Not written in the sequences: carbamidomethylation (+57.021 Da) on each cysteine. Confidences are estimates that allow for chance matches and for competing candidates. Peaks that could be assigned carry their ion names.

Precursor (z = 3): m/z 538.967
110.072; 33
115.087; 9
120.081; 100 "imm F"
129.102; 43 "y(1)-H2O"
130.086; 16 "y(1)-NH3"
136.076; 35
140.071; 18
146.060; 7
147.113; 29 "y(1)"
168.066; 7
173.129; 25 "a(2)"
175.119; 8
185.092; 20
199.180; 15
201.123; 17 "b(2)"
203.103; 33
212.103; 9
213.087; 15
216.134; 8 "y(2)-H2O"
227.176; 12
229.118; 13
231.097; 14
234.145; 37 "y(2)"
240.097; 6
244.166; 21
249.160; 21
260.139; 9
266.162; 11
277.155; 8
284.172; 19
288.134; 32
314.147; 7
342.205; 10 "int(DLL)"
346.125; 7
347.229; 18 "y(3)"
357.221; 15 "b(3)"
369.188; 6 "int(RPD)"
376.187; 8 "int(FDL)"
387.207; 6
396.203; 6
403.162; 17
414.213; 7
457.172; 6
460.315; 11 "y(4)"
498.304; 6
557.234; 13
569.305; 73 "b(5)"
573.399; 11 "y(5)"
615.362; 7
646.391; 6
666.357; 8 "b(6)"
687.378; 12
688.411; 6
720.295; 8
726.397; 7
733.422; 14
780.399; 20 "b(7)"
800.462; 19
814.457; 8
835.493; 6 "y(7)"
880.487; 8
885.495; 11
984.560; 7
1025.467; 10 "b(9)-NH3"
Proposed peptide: SLRPDPNFDLLISK, 99%
PTMs: none
Chemical formula: C73H119N19O22
Matched intensity: 46%
Precursor neutral mass: 1613.879 Da
Stretches of unproven order: S1-L2, P4-D5, F8-D9

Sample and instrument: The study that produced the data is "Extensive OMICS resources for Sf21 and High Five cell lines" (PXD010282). The study's record names Spodoptera frugiperda and Trichoplusia ni. Sample details: strain: Sf21; material: cells; extract: tryptic peptides, high pH reversed-phase prefractionated; method: MaxQuant Andromeda peak list, HCD FTMS. Protein cleavage by trypsin. Processing: isotope clusters collapsed and converted to charge 1; other peaks left as measured.